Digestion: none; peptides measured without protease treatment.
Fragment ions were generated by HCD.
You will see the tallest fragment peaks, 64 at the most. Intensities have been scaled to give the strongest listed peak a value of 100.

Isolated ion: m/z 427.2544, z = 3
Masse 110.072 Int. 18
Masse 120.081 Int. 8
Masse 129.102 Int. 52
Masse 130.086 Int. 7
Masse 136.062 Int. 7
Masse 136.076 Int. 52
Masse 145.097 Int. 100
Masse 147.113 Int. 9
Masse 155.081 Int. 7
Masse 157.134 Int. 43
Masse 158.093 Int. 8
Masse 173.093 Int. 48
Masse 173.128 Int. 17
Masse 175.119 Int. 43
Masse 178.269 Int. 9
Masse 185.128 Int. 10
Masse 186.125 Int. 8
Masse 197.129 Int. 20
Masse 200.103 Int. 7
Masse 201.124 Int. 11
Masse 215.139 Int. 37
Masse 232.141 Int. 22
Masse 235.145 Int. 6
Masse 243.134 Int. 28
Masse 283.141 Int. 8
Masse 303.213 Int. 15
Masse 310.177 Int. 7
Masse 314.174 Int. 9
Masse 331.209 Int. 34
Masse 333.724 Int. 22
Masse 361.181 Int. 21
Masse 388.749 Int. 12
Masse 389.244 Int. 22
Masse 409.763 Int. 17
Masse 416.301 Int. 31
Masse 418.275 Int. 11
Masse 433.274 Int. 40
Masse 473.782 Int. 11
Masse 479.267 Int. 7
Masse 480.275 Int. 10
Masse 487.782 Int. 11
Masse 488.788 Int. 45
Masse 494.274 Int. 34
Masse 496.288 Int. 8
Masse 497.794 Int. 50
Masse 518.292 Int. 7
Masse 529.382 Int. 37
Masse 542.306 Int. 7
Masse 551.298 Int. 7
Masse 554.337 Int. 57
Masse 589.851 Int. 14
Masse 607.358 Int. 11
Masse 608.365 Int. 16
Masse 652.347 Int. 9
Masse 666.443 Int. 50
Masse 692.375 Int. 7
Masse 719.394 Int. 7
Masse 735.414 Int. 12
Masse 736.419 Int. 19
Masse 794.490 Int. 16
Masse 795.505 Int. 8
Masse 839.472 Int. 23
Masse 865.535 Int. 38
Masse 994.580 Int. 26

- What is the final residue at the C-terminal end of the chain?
  Residue: arginine (R).

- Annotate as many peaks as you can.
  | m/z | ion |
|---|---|
| 175.12 | y1 +R |
| 303.21 | y2 +K |
| 416.30 | y3 +L |
| 529.38 | y4 +L |
| 666.44 | y5 +H |
| 333.72 | y5²⁺ |
| 794.49 | y6 +Q |
| 865.54 | y7 +A |
| 433.27 | y7²⁺ |
| 994.58 | y8 +E |
| 497.79 | y8²⁺ |
| 554.34 | y9²⁺ +I |
| 589.85 | y10²⁺ +A |
| 173.09 | b2 +TA |
| 158.09 | y1-NH3 |
| 389.24 | y6-NH3²⁺ |
| 488.79 | y8-H2O²⁺ |
| 155.08 | b2-H2O |
| 480.28 | b9-H2O²⁺ |
| 145.10 | a2 |
| 157.13 | int. AI-CO |
| 185.13 | int. AI |
| 200.10 | int. AQ |
| 215.14 | int. IE-CO |
| 243.13 | int. IE |
| 314.17 | int. AIE |
| 110.07 | Imm-H |

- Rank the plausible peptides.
  TAIEAQHLLKR
Match confidence: high

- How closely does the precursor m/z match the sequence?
  m/z (calc) = 427.2542; error = +0.4 ppm.

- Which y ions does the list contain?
  y1, y2, y3, y4, y5, y6, y7, y8, y9 and y10.

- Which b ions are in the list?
  b2.

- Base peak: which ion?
  That's a2 at m/z 145.097, in other words the first 2 residues (TA), charge 1+, minus CO.